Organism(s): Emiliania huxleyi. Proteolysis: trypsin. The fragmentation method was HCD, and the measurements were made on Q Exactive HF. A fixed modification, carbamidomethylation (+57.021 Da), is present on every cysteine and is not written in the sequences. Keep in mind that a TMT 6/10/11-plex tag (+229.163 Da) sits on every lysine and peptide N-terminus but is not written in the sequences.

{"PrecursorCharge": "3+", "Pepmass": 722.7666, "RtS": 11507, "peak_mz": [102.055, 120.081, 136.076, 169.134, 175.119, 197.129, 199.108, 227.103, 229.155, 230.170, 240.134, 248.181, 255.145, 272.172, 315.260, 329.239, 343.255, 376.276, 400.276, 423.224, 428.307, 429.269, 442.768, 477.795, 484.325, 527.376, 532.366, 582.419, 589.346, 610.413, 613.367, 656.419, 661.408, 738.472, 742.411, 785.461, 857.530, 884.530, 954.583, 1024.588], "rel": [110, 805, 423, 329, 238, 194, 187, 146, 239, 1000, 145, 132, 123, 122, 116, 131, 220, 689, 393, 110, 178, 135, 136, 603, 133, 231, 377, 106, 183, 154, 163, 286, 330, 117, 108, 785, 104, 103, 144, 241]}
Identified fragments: {"102.06": "Imm-E", "169.13": "int PV-CO", "197.13": "int PV", "230.17": "intact tag", "329.24": "b1", "376.28": "y1", "423.22": "int PPVE", "428.31": "b2", "429.27": "y6++", "477.80": "y7++", "527.38": "b3", "532.37": "y3", "656.42": "b4", "661.41": "y4", "785.46": "b5", "857.53": "y6", "884.53": "b6", "954.58": "y7", "1024.59": "b8-H2O"}
Top candidate: VVVEEVASVAPPVEGVK (confidence 99%)
PTMs: only the fixed ones; Monoisotopic mass: 2165.2713 Da; Precursor mass error: +3.1 ppm; Intensity explained: 58%; Bond coverage: 11 of 16; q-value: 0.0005; Neutral mass: 2165.278 Da